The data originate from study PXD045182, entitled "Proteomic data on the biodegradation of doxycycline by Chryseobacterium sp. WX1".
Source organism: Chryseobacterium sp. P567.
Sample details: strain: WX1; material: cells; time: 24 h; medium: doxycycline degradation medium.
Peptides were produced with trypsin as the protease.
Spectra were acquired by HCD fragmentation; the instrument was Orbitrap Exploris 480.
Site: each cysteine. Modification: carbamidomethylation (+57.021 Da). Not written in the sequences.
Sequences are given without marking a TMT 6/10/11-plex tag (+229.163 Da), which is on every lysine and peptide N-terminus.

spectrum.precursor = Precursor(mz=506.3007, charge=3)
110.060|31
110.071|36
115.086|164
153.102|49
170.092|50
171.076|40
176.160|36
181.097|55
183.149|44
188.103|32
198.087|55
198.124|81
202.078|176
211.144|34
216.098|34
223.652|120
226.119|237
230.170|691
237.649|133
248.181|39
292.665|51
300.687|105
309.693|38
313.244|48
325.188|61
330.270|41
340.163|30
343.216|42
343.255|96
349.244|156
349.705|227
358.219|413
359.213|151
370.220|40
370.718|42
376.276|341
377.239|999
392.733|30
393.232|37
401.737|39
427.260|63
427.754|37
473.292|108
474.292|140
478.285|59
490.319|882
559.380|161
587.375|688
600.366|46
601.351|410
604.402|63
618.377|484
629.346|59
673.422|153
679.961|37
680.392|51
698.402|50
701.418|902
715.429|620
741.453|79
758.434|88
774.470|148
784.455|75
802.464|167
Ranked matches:
* FPLNTPQNK - very strong, 99%
Modified residues: only the fixed ones; Formula: C64[13C]8H115N15[15N]2O18; Calculated monoisotopic mass: 1515.8815 Da; Cleavages seen: 8 of 8; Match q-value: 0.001; Precursor neutral mass: 1515.880 Da; Order not shown by the fragments: none
Fragment ions:
377.239 b1
701.418 b4
490.319 y2
230.170 whole tag
587.375 b3
715.429 y4
618.377 y3
358.219 y4++
601.351 y3-NH3
376.276 y1
226.119 PQ internal
349.705 y4-NH3++
802.464 b5
559.380 a3
349.244 a1
673.422 a4
774.470 a5
474.292 b2
473.292 y2-NH3
198.124 PQ-CO internal
784.455 b5-H2O
325.188 PLN internal
198.087 NT-H2O internal
698.402 y4-NH3
600.366 y3-H2O
183.149 PL-CO internal
309.693 y3++
216.098 NT internal
211.144 PL internal
188.103 NT-CO internal
340.163 PQN internal